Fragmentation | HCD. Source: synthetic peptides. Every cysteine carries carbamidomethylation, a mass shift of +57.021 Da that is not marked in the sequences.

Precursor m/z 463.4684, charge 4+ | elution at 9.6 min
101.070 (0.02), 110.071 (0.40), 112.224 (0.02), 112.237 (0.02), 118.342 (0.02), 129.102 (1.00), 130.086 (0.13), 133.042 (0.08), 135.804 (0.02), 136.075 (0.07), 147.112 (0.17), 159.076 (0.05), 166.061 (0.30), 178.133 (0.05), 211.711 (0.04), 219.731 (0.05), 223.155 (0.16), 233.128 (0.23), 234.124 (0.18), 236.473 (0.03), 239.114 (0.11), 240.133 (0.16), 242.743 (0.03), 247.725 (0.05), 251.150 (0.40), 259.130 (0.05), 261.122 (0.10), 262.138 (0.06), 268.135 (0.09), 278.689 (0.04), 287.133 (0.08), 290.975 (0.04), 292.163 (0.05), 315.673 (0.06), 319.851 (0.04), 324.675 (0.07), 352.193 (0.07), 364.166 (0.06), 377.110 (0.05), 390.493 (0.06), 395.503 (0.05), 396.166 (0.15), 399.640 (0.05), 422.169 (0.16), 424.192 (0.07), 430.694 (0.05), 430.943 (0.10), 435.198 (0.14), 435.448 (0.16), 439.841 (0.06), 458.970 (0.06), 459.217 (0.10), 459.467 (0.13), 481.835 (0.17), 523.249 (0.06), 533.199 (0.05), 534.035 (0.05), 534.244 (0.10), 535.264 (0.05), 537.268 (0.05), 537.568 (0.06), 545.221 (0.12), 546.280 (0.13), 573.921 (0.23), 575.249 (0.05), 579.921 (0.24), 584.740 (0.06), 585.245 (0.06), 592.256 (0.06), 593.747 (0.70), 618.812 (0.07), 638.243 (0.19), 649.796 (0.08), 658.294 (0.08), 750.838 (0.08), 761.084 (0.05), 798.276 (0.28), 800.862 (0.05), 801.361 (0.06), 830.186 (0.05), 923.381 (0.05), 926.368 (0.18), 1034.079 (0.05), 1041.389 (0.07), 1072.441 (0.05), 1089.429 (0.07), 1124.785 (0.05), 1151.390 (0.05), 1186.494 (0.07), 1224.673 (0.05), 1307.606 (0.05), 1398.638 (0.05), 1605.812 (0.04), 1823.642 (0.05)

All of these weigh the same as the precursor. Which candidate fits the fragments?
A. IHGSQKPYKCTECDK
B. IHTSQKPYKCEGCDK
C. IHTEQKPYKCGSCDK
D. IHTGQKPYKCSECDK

(D)

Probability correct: 99%
Peak annotations: 101.070: Q immonium, 110.071: H immonium, 129.102: y_1-H2O, 130.086: y_1-NH3, 133.042: C(cam) immonium, 136.075: Y immonium, 147.112: y_1, 159.076: internal TG, 223.155: a_2, 233.128: internal PY-CO, 239.114: internal HT, 251.150: b_2, 261.122: internal PY, 262.138: y_2, 287.133: internal TGQ, 292.163: internal YK, 324.675: b_6-NH3^2, 352.193: b_3, 377.110: internal CSE, 396.166: y_9^3, 399.640: y_6^2, 422.169: y_3, 424.192: internal HTGQ, 435.198: y_14^4, 435.448: y_14^4 13C, 458.970: parent-H2O^4, 459.217: parent-NH3^4, 459.467: parent-NH3^4 13C, 533.199: y_4-H2O, 534.244: y_13^3, 537.268: b_5, 545.221: y_8^2, 579.921: y_14^3, 584.740: y_9-H2O^2, 585.245: y_9-NH3^2, 593.747: y_9^2, 638.243: y_5, 798.276: y_6, 800.862: y_13^2, 801.361: y_13^2 13C, 926.368: y_7, 1089.429: y_8, 1186.494: y_9